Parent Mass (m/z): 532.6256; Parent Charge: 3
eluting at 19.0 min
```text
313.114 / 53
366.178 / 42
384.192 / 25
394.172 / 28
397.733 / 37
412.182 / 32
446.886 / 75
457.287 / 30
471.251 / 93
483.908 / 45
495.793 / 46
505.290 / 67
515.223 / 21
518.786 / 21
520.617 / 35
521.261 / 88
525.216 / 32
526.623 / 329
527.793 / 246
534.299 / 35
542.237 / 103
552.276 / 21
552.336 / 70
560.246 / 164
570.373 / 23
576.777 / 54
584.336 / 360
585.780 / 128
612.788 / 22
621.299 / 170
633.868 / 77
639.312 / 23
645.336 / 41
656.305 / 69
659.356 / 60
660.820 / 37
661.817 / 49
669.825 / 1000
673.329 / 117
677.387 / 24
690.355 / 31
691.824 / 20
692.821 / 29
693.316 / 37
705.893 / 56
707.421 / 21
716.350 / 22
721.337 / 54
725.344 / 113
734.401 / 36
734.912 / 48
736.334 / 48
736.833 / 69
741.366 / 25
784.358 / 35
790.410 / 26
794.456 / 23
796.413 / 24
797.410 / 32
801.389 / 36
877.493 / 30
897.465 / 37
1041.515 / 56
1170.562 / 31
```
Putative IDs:
- QGGSVILM(ox)SHLGRPK, probability 99%
PTMs: oxidation on M8
Theoretical neutral mass: 1594.8613 Da
Backbone bonds with an ion: 11 of 14
Residues the ladder does not order: G12-K15
Marked peaks: {"584.34": "y10++", "526.62": "p-H2O+++", "527.79": "y9++", "471.25": "y8++", "633.87": "y11++", "552.34": "y10-CH4SO++", "705.89": "y13++", "313.11": "b4-NH3+", "495.79": "y9-CH4SO++", "397.73": "y7++", "734.40": "y14++", "412.18": "b5-NH3+", "457.29": "y4+", "877.49": "y8-CH4SO+", "677.39": "y12++", "570.37": "y5+", "794.46": "y7+", "707.42": "y6+", "518.79": "y9-H2O++"}

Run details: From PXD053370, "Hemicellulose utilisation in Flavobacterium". Species of origin: Flavobacterium sp. F52. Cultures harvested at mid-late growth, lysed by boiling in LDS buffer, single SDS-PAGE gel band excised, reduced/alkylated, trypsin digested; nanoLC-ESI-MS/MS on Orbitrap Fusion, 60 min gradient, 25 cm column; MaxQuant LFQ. Enzymatic digestion was performed using trypsin. The experiment used Orbitrap Fusion as its mass spectrometer.